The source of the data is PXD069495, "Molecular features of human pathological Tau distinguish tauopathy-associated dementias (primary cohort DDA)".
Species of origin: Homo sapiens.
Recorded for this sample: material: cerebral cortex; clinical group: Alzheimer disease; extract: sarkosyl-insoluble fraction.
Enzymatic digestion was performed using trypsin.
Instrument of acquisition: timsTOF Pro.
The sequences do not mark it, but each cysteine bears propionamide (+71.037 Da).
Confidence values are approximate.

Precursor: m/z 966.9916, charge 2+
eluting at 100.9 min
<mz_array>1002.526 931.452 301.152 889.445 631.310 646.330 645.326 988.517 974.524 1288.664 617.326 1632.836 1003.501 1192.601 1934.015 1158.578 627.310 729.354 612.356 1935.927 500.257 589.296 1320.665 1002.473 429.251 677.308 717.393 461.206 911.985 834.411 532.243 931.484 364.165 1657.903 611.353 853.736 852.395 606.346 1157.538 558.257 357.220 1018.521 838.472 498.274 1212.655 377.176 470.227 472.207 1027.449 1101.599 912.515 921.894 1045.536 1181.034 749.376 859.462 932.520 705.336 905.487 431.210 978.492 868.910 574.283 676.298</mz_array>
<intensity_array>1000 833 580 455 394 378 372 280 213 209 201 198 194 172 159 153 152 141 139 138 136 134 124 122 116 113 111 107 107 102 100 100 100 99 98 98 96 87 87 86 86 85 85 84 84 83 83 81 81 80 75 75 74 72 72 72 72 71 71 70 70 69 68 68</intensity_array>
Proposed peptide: APFSELPFLPLYQEPGQ
Match confidence: 0.99
Other possibilities: none found
Modified residues: none | Formula: C93H133N19O26 | Calculated monoisotopic mass: 1931.9669 Da | Backbone bonds with an ion: 8 of 16 | Order not shown by the fragments: A1-E5, P7-F8, Q13-E14, P15-Q17
Identified fragments:
m/z 301.152: y(3)
m/z 461.206: int PFSE
m/z 532.243: b(5)
m/z 558.257: y(5)
m/z 627.310: b(6)-H2O
m/z 631.310: int PLYQE
m/z 645.326: b(6)
m/z 834.411: y(7)
m/z 889.445: b(8)
m/z 931.452: y(8)
m/z 1002.526: b(9)
m/z 1212.655: b(11)
m/z 1288.664: y(11)
m/z 1632.836: b(14)